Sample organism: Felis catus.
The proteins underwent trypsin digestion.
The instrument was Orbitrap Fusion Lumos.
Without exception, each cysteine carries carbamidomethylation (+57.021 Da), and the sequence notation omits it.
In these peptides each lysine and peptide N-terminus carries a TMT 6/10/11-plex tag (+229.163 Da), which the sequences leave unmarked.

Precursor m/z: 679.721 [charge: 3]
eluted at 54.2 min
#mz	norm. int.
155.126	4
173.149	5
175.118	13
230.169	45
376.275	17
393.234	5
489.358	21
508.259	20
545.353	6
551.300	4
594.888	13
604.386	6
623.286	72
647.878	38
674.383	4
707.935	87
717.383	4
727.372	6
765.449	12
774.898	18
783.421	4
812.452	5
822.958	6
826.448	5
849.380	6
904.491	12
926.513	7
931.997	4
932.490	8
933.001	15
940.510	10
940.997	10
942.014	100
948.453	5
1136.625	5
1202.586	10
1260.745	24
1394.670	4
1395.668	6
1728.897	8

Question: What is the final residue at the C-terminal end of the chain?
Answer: Lysine (K)

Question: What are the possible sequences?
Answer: YDDPEVQKDIK 99%

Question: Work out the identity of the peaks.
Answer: y1+ = 376.275; y2+ = 489.358; y3+ = 604.386; y5++ = 545.353; y6++ = 594.888; y8++ = 707.935; y9++ = 765.449; y10++ = 822.958; b1+ = 393.234; b2+ = 508.259; b3+ = 623.286; b5+ = 849.380; b6+ = 948.453; b8++ = 717.383; b9++ = 774.898; int(PEVQKD) = 926.513; intact tag = 230.169

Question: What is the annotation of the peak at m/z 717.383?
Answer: m/z 717.383 is b8++: the first 8 residues (YDDPEVQK), charge 2+.

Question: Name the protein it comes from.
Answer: Stress-70 protein, mitochondrial (HSPA9, A0ABI7Z9Y6), residues 128 to 138.

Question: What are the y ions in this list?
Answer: y1, y2, y3, y5, y6, y8, y9 and y10.

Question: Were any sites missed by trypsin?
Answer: 1 left uncut: after K8.